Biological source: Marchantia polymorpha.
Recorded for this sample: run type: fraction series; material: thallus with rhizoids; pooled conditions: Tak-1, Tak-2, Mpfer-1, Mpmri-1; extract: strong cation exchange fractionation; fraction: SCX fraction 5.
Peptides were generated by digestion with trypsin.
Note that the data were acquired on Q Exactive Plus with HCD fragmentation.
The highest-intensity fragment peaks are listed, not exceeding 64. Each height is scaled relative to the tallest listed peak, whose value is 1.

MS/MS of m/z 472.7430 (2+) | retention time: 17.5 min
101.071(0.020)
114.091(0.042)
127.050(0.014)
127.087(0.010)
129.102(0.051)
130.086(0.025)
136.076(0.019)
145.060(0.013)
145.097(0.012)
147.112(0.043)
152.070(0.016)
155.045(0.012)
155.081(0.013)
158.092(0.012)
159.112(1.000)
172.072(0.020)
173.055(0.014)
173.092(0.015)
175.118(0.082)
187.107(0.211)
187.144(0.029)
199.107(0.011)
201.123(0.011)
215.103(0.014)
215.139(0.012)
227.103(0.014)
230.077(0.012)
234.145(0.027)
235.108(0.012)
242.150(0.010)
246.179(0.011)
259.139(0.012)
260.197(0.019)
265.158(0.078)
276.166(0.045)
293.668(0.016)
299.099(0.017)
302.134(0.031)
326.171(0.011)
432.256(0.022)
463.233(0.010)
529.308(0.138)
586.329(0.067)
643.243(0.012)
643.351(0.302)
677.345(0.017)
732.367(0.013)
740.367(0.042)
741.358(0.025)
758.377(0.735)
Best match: SVDGGPGVTR (secure)
Mods: none; Elemental formula: C38H65N13O15; Precursor error: -0.9 ppm; Bonds covered: 7 of 9; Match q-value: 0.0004; Precursor neutral mass: 943.471 Da; Residues the ladder does not order: S1-V2, G7-V8
What each peak is: int(GP-CO) = 127.087, int(DG-CO) = 145.060, int(GP) = 155.081, y1-NH3 = 158.092, a2 = 159.112, int(DG) = 173.055, y1 = 175.118, b2 = 187.107, int(VT) = 201.123, int(VD) = 215.103, int(DGG) = 230.077, y2-NH3 = 259.139, y5++ = 265.158, y2 = 276.166, y6++ = 293.668, b3 = 302.134, y4 = 432.256, y5 = 529.308, y6 = 586.329, y7 = 643.351, y8-H2O = 740.367, y8-NH3 = 741.358, y8 = 758.377